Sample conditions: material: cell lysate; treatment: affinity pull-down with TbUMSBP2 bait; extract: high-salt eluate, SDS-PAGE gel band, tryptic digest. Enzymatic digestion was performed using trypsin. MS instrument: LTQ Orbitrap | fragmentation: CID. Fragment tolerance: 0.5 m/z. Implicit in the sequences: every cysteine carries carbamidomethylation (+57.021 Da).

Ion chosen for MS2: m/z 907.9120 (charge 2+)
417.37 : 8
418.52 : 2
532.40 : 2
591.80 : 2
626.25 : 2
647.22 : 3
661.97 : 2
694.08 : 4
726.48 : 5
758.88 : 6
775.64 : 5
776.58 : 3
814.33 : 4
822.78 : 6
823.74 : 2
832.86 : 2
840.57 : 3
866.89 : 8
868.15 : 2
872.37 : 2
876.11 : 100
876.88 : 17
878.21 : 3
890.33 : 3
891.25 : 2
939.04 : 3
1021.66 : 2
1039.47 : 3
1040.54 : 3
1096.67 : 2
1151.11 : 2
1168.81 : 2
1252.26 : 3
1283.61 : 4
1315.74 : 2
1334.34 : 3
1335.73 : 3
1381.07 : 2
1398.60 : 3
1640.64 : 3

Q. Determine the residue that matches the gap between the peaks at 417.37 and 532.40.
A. Here the gap is 115.03, a match for aspartate (D) with its residue mass of 115.03.

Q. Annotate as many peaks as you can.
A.
y3 417.37
y3 isotope 418.52
y4 532.40
y11²⁺ 694.08
y6 775.64
y6 isotope 776.58
y14²⁺ 872.37
y8 1039.47
b9 1040.54
b11 1283.61
b12 1398.60
b14 1640.64

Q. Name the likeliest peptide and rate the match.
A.
#1 AVEEAM(ox)ETYKDDIER	high, 99%

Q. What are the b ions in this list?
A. b9, b11, b12 and b14.

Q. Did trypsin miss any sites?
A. Missed sites: 1, after K10.

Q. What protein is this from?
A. Eukaryotic translation initiation factor 3 subunit 8, putative (Tb10.6k15.2220, Q38AD5), residues 140 to 154.